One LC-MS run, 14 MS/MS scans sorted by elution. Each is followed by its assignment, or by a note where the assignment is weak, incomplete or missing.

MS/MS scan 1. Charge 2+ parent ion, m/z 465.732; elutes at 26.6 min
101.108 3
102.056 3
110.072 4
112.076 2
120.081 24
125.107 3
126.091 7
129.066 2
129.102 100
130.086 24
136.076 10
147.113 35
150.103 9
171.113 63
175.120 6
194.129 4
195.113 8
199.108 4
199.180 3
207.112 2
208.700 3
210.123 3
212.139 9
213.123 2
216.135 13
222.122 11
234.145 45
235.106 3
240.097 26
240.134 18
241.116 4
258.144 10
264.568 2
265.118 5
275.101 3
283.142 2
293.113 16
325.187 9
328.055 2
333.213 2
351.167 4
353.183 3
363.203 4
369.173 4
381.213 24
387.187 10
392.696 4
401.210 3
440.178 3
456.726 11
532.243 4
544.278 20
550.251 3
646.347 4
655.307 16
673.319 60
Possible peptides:
  (+42.01)-SKEYFSK - 90%
Monoisotopic mass: 929.4494 Da | Measured neutral mass: 929.449 Da | Residues whose order the peaks leave open: none
Peaks accounted for:
147.113	y_1
234.145	y_2
381.213	y_3
544.278	y_4
673.319	y_5
401.210	y_6 2+
258.144	b_2
387.187	b_3
550.251	b_4
129.102	y_1-H2O
130.086	y_1-NH3
216.135	y_2-H2O
363.203	y_3-H2O
655.307	y_5-H2O
392.696	y_6-NH3 2+
240.134	b_2-H2O
241.116	b_2-NH3
369.173	b_3-H2O
532.243	b_4-H2O
102.056	a_1
456.726	prec-H2O 2+
207.112	int FS-CO
235.106	int FS
265.118	int EY-CO
275.101	int EY-H2O
293.113	int EY
101.108	immonium K
120.081	immonium F
136.076	immonium Y

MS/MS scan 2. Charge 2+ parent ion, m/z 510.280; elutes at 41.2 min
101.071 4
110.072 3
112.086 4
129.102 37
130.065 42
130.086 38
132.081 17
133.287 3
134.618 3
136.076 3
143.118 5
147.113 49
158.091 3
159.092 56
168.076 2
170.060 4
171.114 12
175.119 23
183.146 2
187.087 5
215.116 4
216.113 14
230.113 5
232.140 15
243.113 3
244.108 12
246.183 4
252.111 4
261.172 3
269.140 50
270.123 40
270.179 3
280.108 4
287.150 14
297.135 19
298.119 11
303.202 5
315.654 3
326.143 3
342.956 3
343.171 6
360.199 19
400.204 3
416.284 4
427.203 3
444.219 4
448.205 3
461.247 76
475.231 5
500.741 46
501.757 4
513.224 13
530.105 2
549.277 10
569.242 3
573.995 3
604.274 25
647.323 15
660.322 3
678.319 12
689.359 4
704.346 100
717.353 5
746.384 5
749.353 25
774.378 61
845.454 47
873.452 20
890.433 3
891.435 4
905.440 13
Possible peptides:
  (+42.01)-RFEELGVK - 25%
Measured neutral mass: 1018.545 Da
Peaks accounted for:
147.113	y_1
246.183	y_2
303.202	y_3
416.284	y_4
475.231	b_3
604.274	b_4
717.353	b_5
774.378	b_6
873.452	b_7
129.102	y_1-H2O
130.086	y_1-NH3
689.359	a_5
746.384	a_6
845.454	a_7
501.757	prec-NH3 2+
270.179	int LGV
112.086	immonium R-NH3

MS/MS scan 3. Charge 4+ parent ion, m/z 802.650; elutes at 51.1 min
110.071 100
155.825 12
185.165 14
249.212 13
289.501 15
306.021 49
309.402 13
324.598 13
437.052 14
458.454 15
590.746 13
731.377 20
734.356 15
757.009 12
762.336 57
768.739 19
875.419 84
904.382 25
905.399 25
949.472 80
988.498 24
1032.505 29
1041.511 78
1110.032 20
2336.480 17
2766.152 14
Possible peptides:
  AREEAMTDLPAGDRLTGIPSHILNSSPSDR isolated at M+1 - 60%
Measured neutral mass: 3206.571 Da (M+1 peak)
Peaks accounted for:
762.336	y_7
875.419	y_8
988.498	y_9
904.382	b_8
949.472	b_18 2+
1041.511	b_20 2+
1110.032	b_21 2+
731.377	y_14-H2O 2+
1032.505	b_20-H2O 2+
110.071	immonium H

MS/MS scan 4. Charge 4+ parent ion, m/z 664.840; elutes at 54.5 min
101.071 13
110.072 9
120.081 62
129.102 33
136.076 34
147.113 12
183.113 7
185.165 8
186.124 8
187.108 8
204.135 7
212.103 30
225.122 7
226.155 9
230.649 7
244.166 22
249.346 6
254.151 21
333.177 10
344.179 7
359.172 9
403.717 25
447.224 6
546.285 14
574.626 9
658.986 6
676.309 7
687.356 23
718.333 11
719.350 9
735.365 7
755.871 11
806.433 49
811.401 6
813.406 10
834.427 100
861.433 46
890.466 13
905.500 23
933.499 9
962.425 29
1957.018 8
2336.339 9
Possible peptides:
  YVRPGGGFVPNFQLFEKGDVNGEK isolated at M+2 - 85%
Monoisotopic mass: 2653.3289 Da | Measured neutral mass: 2655.331 Da (M+2 peak) | Residues whose order the peaks leave open: Y1-G7, P10-N11, F12-K17, G18-D19, G22-E23
Peaks accounted for:
147.113	y_1
333.177	y_3
447.224	y_4
546.285	y_5
718.333	y_7
755.871	y_13 2+
861.433	y_15 2+
574.626	y_15 3+
687.356	b_7
344.179	b_7 2+
834.427	b_8
933.499	b_9
129.102	y_1-H2O
806.433	a_8
905.500	a_9
186.124	int KG
212.103	int PN
359.172	int PNF
101.071	immonium Q
120.081	immonium F
136.076	immonium Y

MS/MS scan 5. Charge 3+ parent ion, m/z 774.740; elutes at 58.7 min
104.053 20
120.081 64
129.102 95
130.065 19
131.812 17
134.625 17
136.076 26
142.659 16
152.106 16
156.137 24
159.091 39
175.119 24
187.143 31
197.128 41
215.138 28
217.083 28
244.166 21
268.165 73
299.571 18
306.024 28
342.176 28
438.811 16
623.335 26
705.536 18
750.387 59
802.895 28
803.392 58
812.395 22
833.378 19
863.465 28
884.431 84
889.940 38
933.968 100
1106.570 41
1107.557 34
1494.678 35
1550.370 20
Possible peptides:
  GVNAIVYMIDAADREKIEASR isolated at M+1 - 90%
Monoisotopic mass: 2320.1845 Da | Measured neutral mass: 2321.198 Da (M+1 peak) | Residues whose order the peaks leave open: G1-A4, M8-D10, A11-S20
Peaks accounted for:
175.119	y_1
623.335	y_11 2+
802.895	y_14 2+
884.431	y_15 2+
933.968	y_16 2+
342.176	b_4
129.102	a_2
104.053	immonium M
136.076	immonium Y
803.392	y_14 2+ 13C

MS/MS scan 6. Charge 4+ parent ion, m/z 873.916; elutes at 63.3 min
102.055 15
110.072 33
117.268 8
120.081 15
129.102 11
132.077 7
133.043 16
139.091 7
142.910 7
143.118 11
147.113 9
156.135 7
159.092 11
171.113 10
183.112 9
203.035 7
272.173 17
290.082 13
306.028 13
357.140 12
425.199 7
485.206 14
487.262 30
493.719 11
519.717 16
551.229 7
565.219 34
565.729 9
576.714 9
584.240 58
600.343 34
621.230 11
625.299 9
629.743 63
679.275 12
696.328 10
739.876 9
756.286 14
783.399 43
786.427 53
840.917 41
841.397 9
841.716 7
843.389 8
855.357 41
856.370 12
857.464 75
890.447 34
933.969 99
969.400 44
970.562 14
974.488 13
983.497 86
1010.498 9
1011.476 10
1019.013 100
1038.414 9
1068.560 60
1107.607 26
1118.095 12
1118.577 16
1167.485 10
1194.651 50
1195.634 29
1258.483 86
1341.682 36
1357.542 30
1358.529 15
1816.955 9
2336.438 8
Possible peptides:
  (+42.01)-ANEFHDVNC(+57.02)EVVAVSVDSHFSHLAWINTPR - 55%
Measured neutral mass: 3491.635 Da
Peaks accounted for:
272.173	y_2
487.262	y_4
600.343	y_5
786.427	y_6
857.464	y_7
970.562	y_8
1107.607	y_9
1194.651	y_10
1341.682	y_11
739.876	y_12 2+
783.399	y_13 2+
840.917	y_14 2+
890.447	y_15 2+
933.969	y_16 2+
983.497	y_17 2+
1019.013	y_18 2+
1068.560	y_19 2+
1118.095	y_20 2+
357.140	b_3
756.286	b_6
855.357	b_7
969.400	b_8
485.206	b_8 2+
565.219	b_9 2+
1258.483	b_10
629.743	b_10 2+
1357.542	b_11
679.275	b_11 2+
841.716	b_22 3+
974.488	y_17-H2O 2+
1010.498	y_18-NH3 2+
621.230	b_10-NH3 2+
143.118	int VA-CO
171.113	int VA
290.082	int C(+57.02)E
102.055	immonium E
110.072	immonium H
120.081	immonium F
133.043	immonium C(cam)
159.092	immonium W

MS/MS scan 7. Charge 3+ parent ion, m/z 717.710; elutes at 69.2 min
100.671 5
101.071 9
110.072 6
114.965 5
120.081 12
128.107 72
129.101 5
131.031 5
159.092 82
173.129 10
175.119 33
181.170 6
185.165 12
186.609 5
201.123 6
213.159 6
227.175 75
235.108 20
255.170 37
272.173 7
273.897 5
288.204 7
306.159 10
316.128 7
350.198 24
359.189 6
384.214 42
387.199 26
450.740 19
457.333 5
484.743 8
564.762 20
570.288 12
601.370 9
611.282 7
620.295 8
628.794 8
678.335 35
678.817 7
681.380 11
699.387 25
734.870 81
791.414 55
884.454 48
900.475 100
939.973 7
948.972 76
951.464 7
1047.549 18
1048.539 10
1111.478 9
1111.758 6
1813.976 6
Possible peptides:
  (+42.01)-LVEWIIVQC(+57.02)GPDVGRPDR - 85%
Monoisotopic mass: 2150.0943 Da | Measured neutral mass: 2150.108 Da | Residues whose order the peaks leave open: L1-V2, G10-D12, V13-R15, P16-D17
Peaks accounted for:
175.119	y_1
387.199	y_3
699.387	y_6
350.198	y_6 2+
484.743	y_9 2+
564.762	y_10 2+
628.794	y_11 2+
678.335	y_12 2+
734.870	y_13 2+
791.414	y_14 2+
884.454	y_15 2+
948.972	y_16 2+
255.170	b_2
384.214	b_3
570.288	b_4
681.380	y_6-H2O
951.464	y_9-NH3
1111.478	y_10-NH3
939.973	y_16-H2O 2+
128.107	a_1
227.175	a_2
185.165	int IV-CO
213.159	int IV
316.128	int EW
101.071	immonium Q
159.092	immonium W

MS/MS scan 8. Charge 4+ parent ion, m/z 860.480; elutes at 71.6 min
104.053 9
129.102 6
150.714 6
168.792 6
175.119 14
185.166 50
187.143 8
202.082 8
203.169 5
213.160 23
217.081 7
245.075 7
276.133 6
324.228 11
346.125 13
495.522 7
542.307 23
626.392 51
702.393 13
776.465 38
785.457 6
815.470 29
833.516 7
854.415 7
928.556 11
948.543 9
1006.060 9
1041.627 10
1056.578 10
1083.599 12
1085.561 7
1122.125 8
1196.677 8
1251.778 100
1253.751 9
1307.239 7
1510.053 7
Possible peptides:
  LVESKVELNALMTDETISNVPILILGNKIDR isolated at M+1 - 50%
  LVESKVELNALMTDETISN(+0.98)VPILILGNKIDR - 40%
A deamidated peptide is hard to tell from a heavier isotope of the unmodified one.
Measured neutral mass: 3437.891 Da (M+1 peak)
Peaks accounted for under the best match:
175.119	y_1
702.393	y_6
815.470	y_7
928.556	y_8
1041.627	y_9
1251.778	y_11
626.392	y_11 2+
776.465	y_14 2+
213.160	b_2
1083.599	b_10
542.307	b_10 2+
1196.677	b_11
1085.561	b_20-NH3 2+
185.166	a_2
202.082	int SN
217.081	int ES
245.075	int DE
324.228	int PIL
346.125	int TDE
104.053	immonium M

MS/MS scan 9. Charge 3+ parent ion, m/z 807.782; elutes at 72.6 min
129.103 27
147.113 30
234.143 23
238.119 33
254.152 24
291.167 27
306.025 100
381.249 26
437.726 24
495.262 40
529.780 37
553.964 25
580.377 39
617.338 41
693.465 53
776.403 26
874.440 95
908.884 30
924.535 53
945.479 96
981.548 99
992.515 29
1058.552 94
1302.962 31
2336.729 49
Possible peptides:
  (+26.02)-KGLIAAIC(+57.02)AGPTALLAHEIGFGSK - 65%
Measured neutral mass: 2420.324 Da
Peaks accounted for:
147.113	y_1
234.143	y_2
291.167	y_3
495.262	y_5
874.440	y_8
437.726	y_8 2+
945.479	y_9
1058.552	y_10
529.780	y_10 2+
992.515	y_20 2+
580.377	b_6
693.465	b_7
924.535	b_9
981.548	b_10
129.103	y_1-H2O
776.403	y_16-NH3 2+
617.338	b_13-NH3 2+

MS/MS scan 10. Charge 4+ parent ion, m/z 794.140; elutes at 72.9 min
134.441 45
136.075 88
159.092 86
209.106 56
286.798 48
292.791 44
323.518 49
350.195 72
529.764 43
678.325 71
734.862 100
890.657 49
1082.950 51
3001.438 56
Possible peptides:
  YDEELEERLVEWIIVQC(+57.02)GPDVGRPDR isolated at M+1 - 60%
Measured neutral mass: 3172.531 Da (M+1 peak)
Peaks accounted for:
350.195	y_6 2+
678.325	y_12 2+
734.862	y_13 2+
136.075	immonium Y
159.092	immonium W

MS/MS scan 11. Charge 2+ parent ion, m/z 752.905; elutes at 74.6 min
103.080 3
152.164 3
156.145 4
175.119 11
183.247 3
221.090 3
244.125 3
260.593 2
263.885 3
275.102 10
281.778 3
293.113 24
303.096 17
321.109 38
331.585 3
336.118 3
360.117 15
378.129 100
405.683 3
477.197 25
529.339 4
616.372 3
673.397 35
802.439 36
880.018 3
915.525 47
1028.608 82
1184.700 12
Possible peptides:
  (+42.01)-DYGVLLEGSGLALR - 70%
Measured neutral mass: 1503.795 Da
Peaks accounted for:
175.119	y_1
529.339	y_5
616.372	y_6
673.397	y_7
802.439	y_8
915.525	y_9
1028.608	y_10
1184.700	y_12
321.109	b_2
378.129	b_3
477.197	b_4
303.096	b_2-H2O
360.117	b_3-H2O
293.113	a_2
221.090	int YG

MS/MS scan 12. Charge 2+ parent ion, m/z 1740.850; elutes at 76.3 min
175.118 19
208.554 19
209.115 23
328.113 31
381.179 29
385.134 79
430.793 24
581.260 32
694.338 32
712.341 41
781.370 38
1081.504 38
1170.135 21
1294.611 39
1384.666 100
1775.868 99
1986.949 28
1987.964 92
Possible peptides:
  LGPDDTLPGPELSAEPDGPLN(+0.98)VNVFTSAEELER isolated at M+1 - 55%
Measured neutral mass: 3479.685 Da (M+1 peak)
Peaks accounted for:
175.118	y_1
1081.504	y_9
1294.611	y_11
1775.868	y_16
1987.964	y_18
1384.666	y_26 2+
712.341	b_7
581.260	b_6-H2O
694.338	b_7-H2O
328.113	int PDD
385.134	int GPDD

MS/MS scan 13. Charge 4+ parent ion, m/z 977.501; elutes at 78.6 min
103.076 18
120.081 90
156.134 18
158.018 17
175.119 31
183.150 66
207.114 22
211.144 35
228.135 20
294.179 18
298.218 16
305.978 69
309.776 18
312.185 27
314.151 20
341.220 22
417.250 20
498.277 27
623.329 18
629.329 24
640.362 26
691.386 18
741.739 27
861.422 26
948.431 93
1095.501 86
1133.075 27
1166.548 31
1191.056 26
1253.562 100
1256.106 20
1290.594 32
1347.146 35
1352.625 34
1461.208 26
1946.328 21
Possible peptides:
  FSPLTTNLINLLAEN(+0.98)GRLSNTQGVVSAFSTMMSVHR - 75%
Measured neutral mass: 3905.975 Da
Peaks accounted for:
175.119	y_1
498.277	y_4
629.329	y_5
861.422	y_7
948.431	y_8
1095.501	y_9
1166.548	y_10
1253.562	y_11
1352.625	y_12
1133.075	y_21 2+
1290.594	y_24 2+
1347.146	y_25 2+
314.151	b_3-H2O
207.114	a_2
183.150	int PL-CO
211.144	int PL
228.135	int NL
341.220	int NLI
640.362	int PLTTNL
120.081	immonium F

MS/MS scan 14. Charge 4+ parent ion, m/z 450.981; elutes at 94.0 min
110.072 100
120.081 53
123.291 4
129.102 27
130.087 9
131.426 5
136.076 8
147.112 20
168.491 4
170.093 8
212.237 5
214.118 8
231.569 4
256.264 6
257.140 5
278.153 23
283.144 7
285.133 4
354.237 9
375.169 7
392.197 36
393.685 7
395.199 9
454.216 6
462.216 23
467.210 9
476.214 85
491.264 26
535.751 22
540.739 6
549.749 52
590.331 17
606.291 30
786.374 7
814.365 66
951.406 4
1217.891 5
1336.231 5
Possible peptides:
  (+42.01)-YREWHHFLVVNMK - 90%
Monoisotopic mass: 1799.8930 Da | Measured neutral mass: 1799.895 Da | Residues whose order the peaks leave open: Y1-H5
Peaks accounted for:
147.112	y_1
278.153	y_2
392.197	y_3
491.264	y_4
590.331	y_5
814.365	b_5
476.214	b_6 2+
549.749	b_7 2+
606.291	b_8 2+
129.102	y_1-H2O
130.087	y_1-NH3
375.169	y_3-NH3
467.210	b_6-H2O 2+
540.739	b_7-H2O 2+
214.118	int VN
257.140	int HF-CO
285.133	int HF
110.072	immonium H
120.081	immonium F
136.076	immonium Y

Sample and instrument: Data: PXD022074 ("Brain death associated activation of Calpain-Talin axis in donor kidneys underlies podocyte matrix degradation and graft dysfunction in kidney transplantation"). The analysed material came from Homo sapiens. Experimental condition: run type: fraction series; material: kidney cortex biopsy, pooled; fraction: gel slice 20. The digest was prepared with trypsin. Tandem mass spectra were obtained on Q Exactive HF.